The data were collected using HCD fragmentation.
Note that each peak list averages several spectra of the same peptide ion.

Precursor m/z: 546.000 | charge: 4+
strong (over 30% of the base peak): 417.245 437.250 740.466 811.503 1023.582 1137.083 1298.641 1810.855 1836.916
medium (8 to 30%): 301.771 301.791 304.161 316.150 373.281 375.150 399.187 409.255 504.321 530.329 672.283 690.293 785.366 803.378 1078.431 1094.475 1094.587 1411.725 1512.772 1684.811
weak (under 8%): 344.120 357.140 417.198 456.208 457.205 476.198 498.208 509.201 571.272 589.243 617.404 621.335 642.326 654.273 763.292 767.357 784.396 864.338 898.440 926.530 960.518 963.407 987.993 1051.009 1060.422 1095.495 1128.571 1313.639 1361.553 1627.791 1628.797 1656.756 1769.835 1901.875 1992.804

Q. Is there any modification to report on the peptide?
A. Yes, this peptide carries phosphorylation on T7 and carbamidomethylation on C9.

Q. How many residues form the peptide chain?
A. It has 19 residues.

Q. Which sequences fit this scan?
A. DVTTGDT[Phospho]LC[Carbamidomethyl]DPDAPIILER (prob. 0.95)

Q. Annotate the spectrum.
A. {"1023.582": "y9", "1298.641": "y11", "740.466": "y6", "811.503": "y7", "417.245": "y3", "1411.725": "y12", "375.150": "internal-TTGD", "304.161": "y2", "785.366": "b8-H3PO4", "530.329": "y4", "399.187": "b4-H2O", "672.283": "b7-H3PO4", "316.150": "b3", "589.243": "b6", "456.208": "b5-H2O", "926.530": "y8", "1060.422": "b10-H3PO4", "417.198": "b4"}

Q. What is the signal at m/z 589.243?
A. Ion: b6. m/z: 589.243. Corresponds to the first 6 residues (DVTTGD), charge 1+.